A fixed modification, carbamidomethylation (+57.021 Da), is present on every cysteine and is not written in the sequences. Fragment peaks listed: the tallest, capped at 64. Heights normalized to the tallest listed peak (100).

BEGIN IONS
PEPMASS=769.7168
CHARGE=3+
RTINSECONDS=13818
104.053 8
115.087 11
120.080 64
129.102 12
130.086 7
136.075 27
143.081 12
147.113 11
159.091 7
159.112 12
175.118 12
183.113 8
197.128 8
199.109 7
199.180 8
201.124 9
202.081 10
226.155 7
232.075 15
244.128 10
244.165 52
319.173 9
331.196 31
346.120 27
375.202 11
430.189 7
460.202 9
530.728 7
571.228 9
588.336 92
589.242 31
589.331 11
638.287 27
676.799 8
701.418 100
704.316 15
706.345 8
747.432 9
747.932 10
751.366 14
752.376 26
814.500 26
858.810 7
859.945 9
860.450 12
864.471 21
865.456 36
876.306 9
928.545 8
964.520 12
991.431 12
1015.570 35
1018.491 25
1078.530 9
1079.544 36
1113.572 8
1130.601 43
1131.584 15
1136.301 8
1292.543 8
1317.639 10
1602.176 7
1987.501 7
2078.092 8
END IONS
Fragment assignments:
* 115.09 = a2
* 120.08 = immonium F
* 129.10 = y1-H2O
* 130.09 = y1-NH3
* 143.08 = b2
* 147.11 = y1
* 183.11 = SL-H2O internal
* 199.11 = PT internal
* 201.12 = SL internal
* 202.08 = SN internal
* 226.16 = y2-H2O
* 244.13 = b3
* 244.17 = y2
* 331.20 = y3
* 430.19 = DSNL internal
* 460.20 = b5
* 571.23 = b6-H2O
* 588.34 = y6
* 589.24 = b6
* 701.42 = y7
* 752.38 = y15-NH3^2+
* 814.50 = y8
* 859.95 = y17^2+
* 860.45 = y17^2+ isotope
* 928.55 = y9
* 991.43 = b10
* 1015.57 = y10
* 1113.57 = y11-NH3
* 1130.60 = y11
* 1292.54 = b13
Plausible peptides: {"AATSEEPTGFSVDSNLLGSLSPK": 0.99}
Molecular formula: C99H159N25O38
Monoisotopic mass: 2306.1278 Da
Mass error: +0.3 ppm
Matched intensity: 60%
Backbone bonds with an ion: 14 of 22
Taxon: Homo sapiens

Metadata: The sample originates from Homo sapiens. Sample details: fraction: 10. Proteins were subjected to digestion with trypsin. Fragmented using HCD.